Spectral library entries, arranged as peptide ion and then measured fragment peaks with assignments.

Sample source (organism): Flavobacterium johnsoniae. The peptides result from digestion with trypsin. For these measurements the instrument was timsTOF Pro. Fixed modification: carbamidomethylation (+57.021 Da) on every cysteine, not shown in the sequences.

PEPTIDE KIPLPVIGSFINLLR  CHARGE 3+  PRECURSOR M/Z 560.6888
```text
237.119 : 22
348.065 : 24
376.223 : 13
377.262 : 37
384.261 : 16 y3-NH3
406.207 : 5
408.271 : 32
411.429 : 10
413.281 : 16
424.318 : 21
425.327 : 19
451.955 : 10
452.320 : 37 b4
453.339 : 17
489.800 : 7
491.343 : 24
515.327 : 79 y4
517.084 : 13
537.354 : 27
575.379 : 15
576.397 : 17
605.348 : 15
605.874 : 42 y11-H2O++
614.876 : 21 y11++
622.407 : 21
628.413 : 47 y5
631.422 : 29 b6-NH3
638.397 : 16
647.399 : 13
648.443 : 52 b6
674.449 : 22
676.321 : 12
700.434 : 24
713.642 : 6
759.474 : 18
775.484 : 30 y6
831.536 : 25
832.540 : 29
845.476 : 19 y7-NH3
862.512 : 29 y7
862.579 : 16
887.564 : 21 b9-H2O
906.601 : 22
919.536 : 100 y8
922.490 : 5
996.473 : 12
996.623 : 16
1033.618 : 24
1052.622 : 8
```
Posterior probability: 99%

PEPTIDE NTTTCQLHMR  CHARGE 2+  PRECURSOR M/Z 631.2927
```text
203.099 : 10
281.119 : 5
306.158 : 13 y2
365.141 : 8
384.130 : 7
418.176 : 5
440.110 : 7
443.218 : 6 y3
445.227 : 6
464.711 : 9 y7-NH3++
491.189 : 8 TTCQ internal
499.715 : 10
505.736 : 10
510.237 : 6
515.235 : 12 y8-NH3++
524.251 : 15
535.736 : 7
543.763 : 8
556.300 : 26 y4
560.214 : 6 b5-H2O
565.267 : 8 y9-H2O++
570.251 : 11
570.762 : 12
574.270 : 6 y9++
574.779 : 10
586.289 : 7
587.195 : 7
592.752 : 5
606.752 : 9
613.287 : 11
614.276 : 6
657.194 : 4
667.333 : 4 y5-NH3
669.777 : 3
671.216 : 4
673.224 : 5
684.363 : 23 y5
687.374 : 6
692.315 : 7
706.271 : 5 b6
713.278 : 8
766.319 : 7
767.306 : 7
803.368 : 5
817.305 : 8
819.362 : 6 b7
821.362 : 6
827.364 : 4 y6-NH3
844.396 : 55 y6
845.356 : 5
847.572 : 3
852.373 : 4
917.471 : 6
939.430 : 8
945.442 : 69 y7
948.425 : 8
956.376 : 4
1002.461 : 10
1046.483 : 63 y8
1048.511 : 4
1048.558 : 6
1147.553 : 4 y9
1243.560 : 65
1261.575 : 100 prec
```
Posterior probability: 99%

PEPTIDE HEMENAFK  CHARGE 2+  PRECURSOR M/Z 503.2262
```text
221.148 : 18
239.113 : 18 a2
243.084 : 15
248.157 : 9
267.104 : 19 b2
267.115 : 10
294.184 : 10 y2
312.153 : 14
380.137 : 12 b3-H2O
385.690 : 16
389.653 : 9
405.196 : 12
427.223 : 9
434.226 : 12
442.725 : 10
450.206 : 8
457.293 : 7
458.218 : 14
461.239 : 13
462.206 : 13
464.159 : 8
485.283 : 18
492.801 : 15
494.715 : 11 prec-NH3++
506.189 : 7
513.310 : 9
526.209 : 8
527.191 : 36 b4
544.203 : 11
544.240 : 13
569.295 : 7
588.250 : 8
592.290 : 11
614.409 : 11
623.229 : 9 b5-H2O
624.257 : 10
641.235 : 100 b5
675.333 : 10
676.259 : 12
685.291 : 15
686.270 : 10
694.303 : 9
705.350 : 8
712.276 : 68 b6
722.383 : 10
739.361 : 12
740.353 : 30
741.269 : 11
742.339 : 8
756.418 : 10
757.432 : 20
771.333 : 11
771.355 : 8
781.327 : 14
788.372 : 33
799.344 : 24
814.289 : 7
850.377 : 9 y7-H2O
860.335 : 25
868.383 : 51 y7
870.452 : 8
876.475 : 8
877.497 : 10
892.416 : 9
```
Posterior probability: 99%

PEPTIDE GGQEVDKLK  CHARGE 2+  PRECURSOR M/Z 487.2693
```text
226.117 : 2
242.088 : 2
243.107 : 7 b3
258.105 : 3
260.195 : 10 y2
302.195 : 2
309.123 : 2
315.126 : 2
326.133 : 8
337.112 : 3
343.199 : 5 VDK internal
344.155 : 4 a4
354.128 : 7
357.181 : 2
370.283 : 7 y3-H2O
372.151 : 14 b4
388.291 : 16 y3
403.232 : 3
408.186 : 6
421.238 : 19 y7-H2O++
426.204 : 6
430.248 : 4 y7++
430.751 : 4
441.238 : 3
441.740 : 4
453.205 : 4 b5-H2O
454.195 : 2 b5-NH3
454.227 : 2
456.274 : 3
456.286 : 2
457.280 : 5
471.220 : 4 b5
472.243 : 8 EVDK internal
478.257 : 9
503.318 : 28 y4
503.337 : 2
549.312 : 3
569.221 : 3 b6-NH3
585.323 : 13
586.248 : 5 b6
602.387 : 55 y5
622.280 : 2
679.351 : 2
695.408 : 3
697.361 : 4
705.334 : 3
713.417 : 17 y6-H2O
714.356 : 2
731.385 : 2
731.429 : 81 y6
770.403 : 2
809.410 : 4 b8-H2O
810.395 : 3 b8-NH3
823.456 : 13
827.424 : 14 b8
841.465 : 36
842.464 : 39 y7-NH3
859.486 : 2 y7
860.506 : 2
899.481 : 10 y8-NH3
916.508 : 15 y8
939.498 : 5
955.505 : 23
973.532 : 100 prec
```
Posterior probability: 99%